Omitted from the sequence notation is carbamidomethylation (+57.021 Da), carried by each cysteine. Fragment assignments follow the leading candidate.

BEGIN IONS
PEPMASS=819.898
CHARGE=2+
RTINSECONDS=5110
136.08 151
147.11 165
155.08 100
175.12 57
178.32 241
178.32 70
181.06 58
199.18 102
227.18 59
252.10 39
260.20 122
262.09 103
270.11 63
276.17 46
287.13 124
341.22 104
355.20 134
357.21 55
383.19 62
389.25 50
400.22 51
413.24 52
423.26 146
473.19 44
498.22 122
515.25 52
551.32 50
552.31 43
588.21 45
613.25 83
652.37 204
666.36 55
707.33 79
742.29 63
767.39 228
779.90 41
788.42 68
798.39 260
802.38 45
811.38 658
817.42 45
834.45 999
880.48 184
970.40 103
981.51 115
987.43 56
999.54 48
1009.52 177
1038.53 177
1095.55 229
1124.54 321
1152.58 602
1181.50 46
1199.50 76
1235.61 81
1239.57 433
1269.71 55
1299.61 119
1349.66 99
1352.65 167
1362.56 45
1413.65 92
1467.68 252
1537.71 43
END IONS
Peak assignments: {"147.11": "y(1) +K", "260.20": "y(2) +L", "423.26": "y(3) +Y", "551.32": "y(4) +Q", "652.37": "y(5) +T", "767.39": "y(6) +D", "880.48": "y(7) +I", "1009.52": "y(8) +E", "1124.54": "y(9) +D", "1239.57": "y(10) +D", "1352.65": "y(11) +L", "1467.68": "y(12) +D", "287.13": "b(2) +[+43.0058]-KD", "400.22": "b(3) +L", "515.25": "b(4) +D", "987.43": "b(8)", "270.11": "b(2)-17", "383.19": "b(3)-17", "498.22": "b(4)-17", "613.25": "b(5)-17", "742.29": "b(6)-17", "970.40": "b(8)-17", "1199.50": "b(10)-17", "1362.56": "b(11)-17", "811.38": "p-17^2+", "473.19": "int LDDE", "136.08": "immonium Y"}
Top candidate: [+43.0058]-KDLDDEIDTQYLK
Confidence in the match: 90%
Molecular formula: C70H111N17O28; Theoretical neutral mass: 1637.7784 Da; Intensity explained: 47%; Bonds covered: 12 of 12; Neutral mass: 1637.781 Da

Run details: Conditions of this sample: organism: Homo sapiens; method: Orbitrap Fusion Lumos, trypsin digest, EThcD. Cleavage enzyme: trypsin. Fragmentation was done with HCD.